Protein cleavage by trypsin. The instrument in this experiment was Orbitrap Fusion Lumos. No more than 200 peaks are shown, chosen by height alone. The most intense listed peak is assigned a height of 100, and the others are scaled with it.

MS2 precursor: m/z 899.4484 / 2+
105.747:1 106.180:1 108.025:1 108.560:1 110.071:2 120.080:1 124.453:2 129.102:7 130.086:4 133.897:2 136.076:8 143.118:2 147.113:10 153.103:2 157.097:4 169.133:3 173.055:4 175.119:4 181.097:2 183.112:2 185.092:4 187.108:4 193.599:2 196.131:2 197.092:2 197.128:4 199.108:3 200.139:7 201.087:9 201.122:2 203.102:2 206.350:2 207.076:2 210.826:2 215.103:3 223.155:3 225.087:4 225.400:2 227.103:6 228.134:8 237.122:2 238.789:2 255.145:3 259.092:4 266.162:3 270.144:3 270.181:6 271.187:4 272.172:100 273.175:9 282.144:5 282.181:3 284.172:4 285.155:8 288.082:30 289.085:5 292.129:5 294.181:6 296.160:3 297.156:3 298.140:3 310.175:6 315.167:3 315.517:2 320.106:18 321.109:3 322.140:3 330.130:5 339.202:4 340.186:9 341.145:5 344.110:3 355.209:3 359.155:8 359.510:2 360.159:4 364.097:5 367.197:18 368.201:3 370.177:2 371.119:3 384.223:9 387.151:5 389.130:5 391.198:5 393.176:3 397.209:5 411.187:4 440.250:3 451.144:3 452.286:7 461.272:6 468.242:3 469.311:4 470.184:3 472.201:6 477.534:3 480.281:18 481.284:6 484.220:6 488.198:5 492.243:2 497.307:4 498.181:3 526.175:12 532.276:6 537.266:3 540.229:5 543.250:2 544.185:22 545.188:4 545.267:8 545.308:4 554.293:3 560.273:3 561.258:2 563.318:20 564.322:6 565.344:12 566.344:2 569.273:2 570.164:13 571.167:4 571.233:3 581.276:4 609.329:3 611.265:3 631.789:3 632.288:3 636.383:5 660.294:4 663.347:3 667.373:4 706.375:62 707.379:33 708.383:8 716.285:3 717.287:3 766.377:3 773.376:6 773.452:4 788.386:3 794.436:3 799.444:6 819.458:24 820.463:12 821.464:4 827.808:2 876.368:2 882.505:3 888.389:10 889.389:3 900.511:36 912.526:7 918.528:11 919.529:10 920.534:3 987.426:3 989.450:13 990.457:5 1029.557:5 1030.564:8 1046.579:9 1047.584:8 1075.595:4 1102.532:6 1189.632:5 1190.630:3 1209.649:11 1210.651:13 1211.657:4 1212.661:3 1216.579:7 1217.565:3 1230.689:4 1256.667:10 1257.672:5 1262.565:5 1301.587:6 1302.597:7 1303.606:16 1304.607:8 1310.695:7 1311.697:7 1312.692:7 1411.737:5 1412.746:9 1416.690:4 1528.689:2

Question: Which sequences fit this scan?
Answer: GDDVTTYQVLPEIGYK [firm]

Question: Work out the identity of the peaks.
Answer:
- 147.113: y1+
- 310.175: y2+
- 367.197: y3+
- 480.281: y4+
- 609.329: y5+
- 706.375: y6+
- 819.458: y7+
- 918.528: y8+
- 1046.579: y9+
- 1209.649: y10+
- 1310.695: y11+
- 1411.737: y12+
- 173.055: b2+
- 288.082: b3+
- 387.151: b4+
- 488.198: b5+
- 129.102: y1-H2O+
- 130.086: y1-NH3+
- 1029.557: y9-NH3+
- 470.184: b5-H2O+
- 571.233: b6-H2O+
- 1301.587: b12-NH3+
- 359.155: a4+
- 330.130: DDV internal
- 340.186: LPE internal
- 391.198: YQV internal
- 393.176: TYQ internal
- 397.209: PEIG internal
- 492.243: TYQV internal
- 560.273: PEIGY internal
- 136.076: immonium Y
- 289.085: b3+ iso1
- 360.159: a4+ iso1
- 368.201: y3+ iso1
- 481.284: y4+ iso1
- 707.379: y6+ iso1
- 708.383: y6+ iso2
- 820.463: y7+ iso1
- 821.464: y7+ iso2
- 919.529: y8+ iso1
- 920.534: y8+ iso2
- 1047.584: y9+ iso1
- 1210.651: y10+ iso1
- 1211.657: y10+ iso2
- 1212.661: y10+ iso3
- 1302.597: b12-NH3+ iso1
- 1311.697: y11+ iso1
- 1312.692: y11+ iso2